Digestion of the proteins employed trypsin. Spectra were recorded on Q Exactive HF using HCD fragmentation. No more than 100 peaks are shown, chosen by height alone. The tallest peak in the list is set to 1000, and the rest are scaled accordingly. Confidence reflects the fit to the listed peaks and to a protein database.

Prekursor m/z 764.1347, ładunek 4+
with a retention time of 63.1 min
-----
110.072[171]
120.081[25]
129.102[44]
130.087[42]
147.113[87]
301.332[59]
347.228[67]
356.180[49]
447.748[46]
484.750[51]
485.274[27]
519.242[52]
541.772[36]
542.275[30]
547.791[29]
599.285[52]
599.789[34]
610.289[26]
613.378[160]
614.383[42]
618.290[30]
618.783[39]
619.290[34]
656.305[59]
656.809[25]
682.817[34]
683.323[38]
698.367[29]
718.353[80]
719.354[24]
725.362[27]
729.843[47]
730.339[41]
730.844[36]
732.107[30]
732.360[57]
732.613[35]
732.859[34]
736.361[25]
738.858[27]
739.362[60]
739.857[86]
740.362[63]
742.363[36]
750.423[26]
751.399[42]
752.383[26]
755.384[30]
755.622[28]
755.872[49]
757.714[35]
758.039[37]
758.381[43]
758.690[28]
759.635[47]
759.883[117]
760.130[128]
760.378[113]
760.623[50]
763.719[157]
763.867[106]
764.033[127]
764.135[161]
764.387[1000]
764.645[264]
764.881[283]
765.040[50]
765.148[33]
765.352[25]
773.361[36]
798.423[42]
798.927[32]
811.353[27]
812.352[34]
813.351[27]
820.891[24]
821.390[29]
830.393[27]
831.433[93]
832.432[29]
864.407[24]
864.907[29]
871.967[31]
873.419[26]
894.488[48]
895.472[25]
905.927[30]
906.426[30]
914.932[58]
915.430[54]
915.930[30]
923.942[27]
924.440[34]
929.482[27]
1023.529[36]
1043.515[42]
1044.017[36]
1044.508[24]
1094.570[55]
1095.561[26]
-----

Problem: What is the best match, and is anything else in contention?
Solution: FRTPSELHNDNFSLSTIAEGSHPNVRK (prob. 0.99)

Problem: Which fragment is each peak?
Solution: 110.072 imm(H); 764.135 precursor^4+; 613.378 y5; 760.130 precursor-NH3^4+ 13C; 759.883 precursor-NH3^4+; 760.378 precursor-NH3^4+ 13C2; 831.433 b7; 147.113 y1; 718.353 b6; 656.305 b11^2+; 914.932 b16-H2O^2+; 1094.570 y10; 915.430 b16-H2O^2+ 13C; 599.285 b10^2+; 484.750 b8^2+; 760.623 precursor-NH3^4+ 13C3; 894.488 y8; 759.635 precursor-H2O^4+; 729.843 b12^2+; 447.748 y8^2+; 129.102 y1-H2O; 1043.515 y19^2+; 130.087 y1-NH3; 798.423 y15^2+; 614.383 y5 13C; 730.339 b12^2+ 13C; 773.361 b13^2+; 1044.017 y19^2+ 13C; 541.772 b9^2+; 1023.529 y9; 730.844 b12^2+ 13C2; 599.789 b10^2+ 13C; 924.440 b16^2+ 13C; 798.927 y15^2+ 13C; 871.967 y16^2+; 915.930 b16-H2O^2+ 13C2; 542.275 b9^2+ 13C; 821.390 b14-NH3^2+; 864.907 b15-NH3^2+; 698.367 y13^2+; 547.791 y10^2+; 832.432 b7 13C; 923.942 b16^2+; 873.419 b15^2+; 120.081 imm(F); 656.809 b11^2+ 13C; 820.891 b14-H2O^2+; 719.354 b6 13C; 864.407 b15-H2O^2+